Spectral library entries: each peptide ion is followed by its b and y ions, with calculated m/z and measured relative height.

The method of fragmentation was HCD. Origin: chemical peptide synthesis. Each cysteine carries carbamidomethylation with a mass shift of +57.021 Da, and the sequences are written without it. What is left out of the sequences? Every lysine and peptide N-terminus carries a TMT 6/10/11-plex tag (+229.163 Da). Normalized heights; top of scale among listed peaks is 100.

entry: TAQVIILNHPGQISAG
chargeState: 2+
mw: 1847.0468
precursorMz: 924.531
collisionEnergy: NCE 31
peaks:
  331.2179: 13.0  # b1+
  402.2550: 13.0  # b2+
  530.3136: 25.0  # b3+
  610.3716: 29.0  # b9++
  629.3253: 94.0  # y7+
  658.8980: 9.0  # b10++
  687.4088: 24.0  # b11++
  742.4661: 58.0  # b5+
  751.4380: 100.0  # b12++
  766.3842: 15.0  # y8+
  807.9801: 61.0  # b13++
  851.4961: 24.0  # b14++
  855.5501: 56.0  # b6+
  880.4272: 11.0  # y9+
  887.0146: 25.0  # b15++
  968.6342: 56.0  # b7+
  993.5112: 9.0  # y10+
  1082.6771: 72.0  # b8+
  1219.7361: 64.0  # b9+
  1517.8435: 5.0  # y15+

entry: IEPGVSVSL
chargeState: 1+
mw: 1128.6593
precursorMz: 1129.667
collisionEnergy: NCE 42
peaks:
  132.1019: 1.0  # y1+
  219.1339: 8.0  # y2+
  343.2543: 100.0  # b1+
  472.2969: 91.0  # b2+
  569.3496: 10.0  # b3+
  626.3711: 27.0  # b4+
  725.4395: 8.0  # b5+
  812.4716: 5.0  # b6+

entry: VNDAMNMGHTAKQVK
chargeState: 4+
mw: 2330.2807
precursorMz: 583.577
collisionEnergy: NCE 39
peaks:
  329.2386: 12.0  # b1+
  376.2757: 47.0  # y1+
  423.9396: 12.0  # y7+++
  442.9468: 4.0  # y8+++
  443.2816: 12.0  # b2+
  475.3441: 13.0  # y2+
  480.8340: 18.0  # y4++
  486.6270: 2.0  # y9+++
  516.3525: 54.0  # y5++
  524.6412: 3.0  # y10+++
  558.3085: 72.0  # b3+
  566.8763: 100.0  # y6++
  568.3214: 2.0  # y11+++
  576.9691: 5.0  # b12+++
  600.2786: 3.0  # b9++
  603.4027: 11.0  # y3+
  629.3456: 58.0  # b4+
  630.3428: 14.0  # y13+++
  635.4058: 26.0  # y7++
  650.8024: 3.0  # b10++
  663.9165: 44.0  # y8++
  668.3571: 2.0  # y14+++
  729.4368: 12.0  # y9++
  760.3861: 28.0  # b5+
  786.4583: 12.0  # y10++
  874.4290: 25.0  # b6+
  1005.4695: 5.0  # b7+
  1062.4910: 10.0  # b8+

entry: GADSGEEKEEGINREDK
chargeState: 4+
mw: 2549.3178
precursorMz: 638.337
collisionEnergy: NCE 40
peaks:
  287.1917: 15.4  # b1+
  358.2288: 15.4  # b2+
  376.2757: 92.3  # y1+
  388.7268: 3.8  # y4++
  445.7483: 3.8  # y5++
  473.2557: 100.0  # b3+
  491.3027: 40.4  # y2+
  530.8011: 55.8  # y7++
  559.3175: 7.7  # y10+++
  560.2878: 17.3  # b4+
  595.3223: 25.0  # y8++
  602.3317: 25.0  # y11+++
  616.8298: 26.9  # b8++
  617.3092: 36.5  # b5+
  620.3453: 40.4  # y3+
  644.3339: 7.7  # b14+++
  645.3459: 5.8  # y12+++
  659.8436: 13.5  # y9++
  681.3511: 36.5  # b9++
  687.3481: 9.6  # b15+++
  693.3637: 50.0  # y14+++
  725.6904: 17.3  # b16+++
  731.7061: 34.6  # y15+++
  745.8724: 34.6  # b10++
  746.3518: 57.7  # b6+
  755.3851: 5.8  # y16+++
  774.3831: 84.6  # b11++
  830.9252: 5.8  # b12++
  875.3944: 21.2  # b7+
  887.9466: 9.6  # b13++
  1060.5948: 5.8  # y7+
  1189.6375: 5.8  # y8+

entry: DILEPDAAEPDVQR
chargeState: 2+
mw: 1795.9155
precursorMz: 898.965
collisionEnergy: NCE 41
peaks:
  175.1190: 32.0  # y1+
  303.1775: 6.0  # y2+
  345.1971: 100.0  # b1+
  402.2459: 55.0  # y3+
  458.2812: 46.0  # b2+
  517.2729: 2.0  # y4+
  571.3653: 33.0  # b3+
  614.3256: 36.0  # y5+
  700.4079: 37.0  # b4+
  743.3682: 2.0  # y6+
  814.4053: 3.0  # y7+
  885.4424: 31.0  # y8+
  912.4876: 12.0  # b6+
  983.5247: 4.0  # b7+
  1000.4694: 2.0  # y9+
  1054.5618: 3.0  # b8+
  1097.5222: 17.0  # y10+
  1183.6044: 2.0  # b9+
  1226.5648: 2.0  # y11+
  1339.6488: 3.0  # y12+
  1452.7329: 3.0  # y13+

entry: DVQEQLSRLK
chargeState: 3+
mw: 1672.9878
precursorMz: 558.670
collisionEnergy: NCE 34
peaks:
  345.1971: 71.4  # b1+
  376.2757: 71.4  # y1+
  444.2656: 28.6  # b2+
  487.3214: 100.0  # y6++
  489.3598: 57.1  # y2+
  572.3242: 57.1  # b3+
  593.3249: 42.8  # b8++
  615.8720: 14.3  # y8++
  665.4062: 85.7  # y9++
  701.3668: 57.1  # b4+
  829.4253: 28.6  # b5+

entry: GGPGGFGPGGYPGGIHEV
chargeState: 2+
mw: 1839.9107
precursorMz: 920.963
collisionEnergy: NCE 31
peaks:
  247.1288: 3.0  # y2+
  287.1917: 6.0  # b1+
  344.2131: 13.0  # b2+
  384.1878: 100.0  # y3+
  441.2659: 1.0  # b3+
  497.2718: 6.0  # y4+
  498.2874: 7.0  # b4+
  554.2933: 7.0  # y5+
  555.3088: 14.0  # b5+
  611.3148: 6.0  # y6+
  702.3773: 29.0  # b6+
  708.3675: 85.0  # y7+
  759.3987: 32.0  # b7+
  797.9019: 71.0  # b16++
  856.4515: 1.0  # b8+
  862.4232: 54.0  # b17++
  871.4308: 20.0  # y8+
  913.4730: 11.0  # b9+
  928.4523: 3.0  # y9+
  970.4944: 30.0  # b10+
  985.4738: 2.0  # y10+
  1082.5265: 7.0  # y11+
  1133.5577: 86.0  # b11+
  1139.5480: 6.0  # y12+
  1286.6165: 2.0  # y13+
  1287.6320: 6.0  # b13+
  1343.6378: 2.0  # y14+
  1344.6534: 20.0  # b14+
  1457.7374: 30.0  # b15+
  1497.7122: 2.0  # y16+

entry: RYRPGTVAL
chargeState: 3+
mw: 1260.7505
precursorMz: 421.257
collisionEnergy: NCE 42
peaks:
  132.1019: 100.0  # y1+
  193.6393: 4.5  # b1++
  203.1390: 23.9  # y2+
  275.1710: 1.1  # b2++
  353.2215: 17.0  # b3++
  386.2713: 8.0  # b1+
  401.7479: 6.8  # b4++
  430.2586: 30.7  # b5++
  460.2766: 3.4  # y5+
  480.7825: 60.2  # b6++
  530.3167: 23.9  # b7++
  549.3347: 5.7  # b2+
  565.8352: 2.3  # b8++
  960.5577: 4.5  # b6+

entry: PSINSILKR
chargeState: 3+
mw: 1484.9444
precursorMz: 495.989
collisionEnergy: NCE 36
peaks:
  175.1190: 100.0  # y1+
  266.6920: 5.7  # y2++
  323.2341: 7.6  # y3++
  379.7761: 7.6  # y4++
  414.2550: 28.3  # b2+
  423.2921: 7.6  # y5++
  480.3136: 13.2  # y6++
  527.3391: 39.6  # b3+
  532.3768: 5.7  # y2+
  536.8557: 20.8  # y7++
  580.3716: 22.6  # y8++
  641.3820: 47.2  # b4+
  645.4609: 9.4  # y3+
  656.4236: 100.0  # b8++
  728.4140: 67.9  # b5+
  758.5450: 3.8  # y4+
  841.4981: 24.5  # b6+
  845.5770: 7.6  # y5+
  954.5822: 13.2  # b7+
  959.6199: 20.8  # y6+
  1072.7040: 7.6  # y7+
  1159.7361: 17.0  # y8+

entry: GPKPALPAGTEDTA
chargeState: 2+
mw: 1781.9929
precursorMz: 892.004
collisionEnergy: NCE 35
peaks:
  191.1026: 13.8  # y2+
  287.1917: 17.2  # b1+
  560.3682: 12.1  # b7++
  595.8867: 43.1  # b8++
  624.3975: 37.9  # b9++
  674.9213: 25.9  # b10++
  739.4426: 37.9  # b11++
  741.5023: 53.5  # b3+
  761.3312: 39.6  # y8+
  796.9561: 94.8  # b12++
  838.5551: 6.9  # b4+
  847.4799: 17.2  # b13++
  874.4153: 10.3  # y9+
  909.5922: 65.5  # b5+
  1022.6763: 100.0  # b6+
  1190.7661: 10.3  # b8+
  1348.8353: 6.9  # b10+